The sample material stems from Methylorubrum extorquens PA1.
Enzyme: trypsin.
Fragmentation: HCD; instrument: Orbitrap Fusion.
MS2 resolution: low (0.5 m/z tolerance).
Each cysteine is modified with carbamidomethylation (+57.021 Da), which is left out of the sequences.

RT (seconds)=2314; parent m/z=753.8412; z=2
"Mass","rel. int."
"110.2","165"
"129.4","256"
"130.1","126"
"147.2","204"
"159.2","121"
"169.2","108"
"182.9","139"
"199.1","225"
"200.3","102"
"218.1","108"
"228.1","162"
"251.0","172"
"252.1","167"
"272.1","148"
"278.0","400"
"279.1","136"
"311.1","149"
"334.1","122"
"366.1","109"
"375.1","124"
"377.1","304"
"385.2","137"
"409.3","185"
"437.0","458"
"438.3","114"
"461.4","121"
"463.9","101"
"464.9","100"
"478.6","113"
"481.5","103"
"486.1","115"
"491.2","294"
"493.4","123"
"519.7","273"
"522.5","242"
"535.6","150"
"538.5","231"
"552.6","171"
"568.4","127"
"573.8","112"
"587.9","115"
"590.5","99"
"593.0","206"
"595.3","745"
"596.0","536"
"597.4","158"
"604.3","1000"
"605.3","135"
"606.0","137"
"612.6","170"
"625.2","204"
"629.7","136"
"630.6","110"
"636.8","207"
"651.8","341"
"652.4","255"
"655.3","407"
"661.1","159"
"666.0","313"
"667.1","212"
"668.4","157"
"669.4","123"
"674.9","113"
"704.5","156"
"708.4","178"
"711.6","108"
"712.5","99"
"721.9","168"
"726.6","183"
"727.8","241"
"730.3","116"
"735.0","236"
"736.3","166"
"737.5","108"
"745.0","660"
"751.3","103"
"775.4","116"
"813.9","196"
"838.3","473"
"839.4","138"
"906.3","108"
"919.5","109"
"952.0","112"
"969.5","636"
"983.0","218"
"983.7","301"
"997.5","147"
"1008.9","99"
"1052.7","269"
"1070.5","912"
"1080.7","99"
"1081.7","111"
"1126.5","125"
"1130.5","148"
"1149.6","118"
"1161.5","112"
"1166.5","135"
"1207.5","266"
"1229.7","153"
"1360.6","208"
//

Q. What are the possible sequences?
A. GELHTMSMEGGVMK, probability 0.99

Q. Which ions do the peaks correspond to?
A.
110.2	immonium H
147.2	y1
272.1	a3
278.0	y2
377.1	y3
437.0	b4
491.2	y5
604.3	y11++
745.0	precursor-H2O++
751.3	y7
838.3	y8
839.4	y8 isotope
969.5	y9
1070.5	y10
1130.5	b11
1207.5	y11
1229.7	b12
1360.6	b13

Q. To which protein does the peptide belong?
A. Copper chaperone PCu(A)C (BK022_06580, A0A1S1P7X9), residues 75 to 88; number of other genes with the same peptide: 2.